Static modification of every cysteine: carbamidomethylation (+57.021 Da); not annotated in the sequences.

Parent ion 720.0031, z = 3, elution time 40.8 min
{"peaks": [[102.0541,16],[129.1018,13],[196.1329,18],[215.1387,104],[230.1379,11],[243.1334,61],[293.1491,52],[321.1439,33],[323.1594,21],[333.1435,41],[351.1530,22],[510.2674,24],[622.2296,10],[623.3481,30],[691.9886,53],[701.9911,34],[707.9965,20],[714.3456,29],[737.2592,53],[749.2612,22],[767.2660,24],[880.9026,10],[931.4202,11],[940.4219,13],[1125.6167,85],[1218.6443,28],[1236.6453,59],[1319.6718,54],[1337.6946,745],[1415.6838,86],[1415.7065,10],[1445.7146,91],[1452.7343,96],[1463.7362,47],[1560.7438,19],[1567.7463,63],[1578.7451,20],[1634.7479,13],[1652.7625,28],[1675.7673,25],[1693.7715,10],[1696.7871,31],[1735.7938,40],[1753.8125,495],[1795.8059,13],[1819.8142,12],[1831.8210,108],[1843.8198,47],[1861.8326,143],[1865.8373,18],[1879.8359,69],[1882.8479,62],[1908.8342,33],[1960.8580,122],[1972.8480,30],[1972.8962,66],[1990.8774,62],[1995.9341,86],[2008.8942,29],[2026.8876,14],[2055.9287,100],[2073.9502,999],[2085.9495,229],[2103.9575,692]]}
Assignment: QVVNICDDEGLNPIVSEEQ
Confidence in the match: 0.65
Competing matches: TISCTSVTSSGRLASCPAGM[Oxidation]V (prob. 0.10)
Different peptides fit this precursor.
Peaks accounted for for the first candidate: 102.0541 imm E; 714.3456 b6; 1567.7463 b14; 1735.7938 b16-18; 1753.8125 b16; 1865.8373 b17-17; 1882.8479 b17

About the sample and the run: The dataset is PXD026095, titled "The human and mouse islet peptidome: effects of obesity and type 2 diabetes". Organisms in this study: Homo sapiens and Mus musculus. Was there a digestion step? No, the peptides were measured without protease treatment. Acquired on Q Exactive.